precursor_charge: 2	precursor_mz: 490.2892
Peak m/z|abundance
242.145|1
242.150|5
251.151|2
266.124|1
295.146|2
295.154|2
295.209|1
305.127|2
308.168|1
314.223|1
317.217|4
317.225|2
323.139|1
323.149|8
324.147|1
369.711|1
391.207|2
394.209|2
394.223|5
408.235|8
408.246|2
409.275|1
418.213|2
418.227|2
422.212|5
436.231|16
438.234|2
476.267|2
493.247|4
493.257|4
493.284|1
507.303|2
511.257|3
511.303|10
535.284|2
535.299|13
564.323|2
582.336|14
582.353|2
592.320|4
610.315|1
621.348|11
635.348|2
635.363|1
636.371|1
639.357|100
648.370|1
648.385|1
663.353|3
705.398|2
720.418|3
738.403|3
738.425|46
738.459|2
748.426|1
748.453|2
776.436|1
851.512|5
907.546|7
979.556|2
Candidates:
1) AGLVGAGHLGK: 99%
Modified residues: none | Monoisotopic mass: 978.5611 Da | Error: +2.8 ppm | Share of listed intensity explained: 61% | Bond coverage: 7 of 10 | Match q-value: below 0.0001 | Measured neutral mass: 978.564 Da
Fragment annotation: 317.217: y3 +LGK; 511.303: y5 +GH; 582.336: y6 +A; 639.357: y7 +G; 738.425: y8 +V; 369.711: y8^2+; 851.512: y9 +L; 242.150: b3 +AGL; 663.353: b8; 776.436: b9 +L; 408.235: b10-18^2+; 635.363: a8; 251.151: int(HL); 266.124: int(AGH); 323.149: int(GAGH)

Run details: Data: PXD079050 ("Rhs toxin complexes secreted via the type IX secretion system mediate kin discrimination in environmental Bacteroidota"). Origin (species): Chryseobacterium nematophagum. Cleavage enzyme: trypsin. Recorded on timsTOF HT.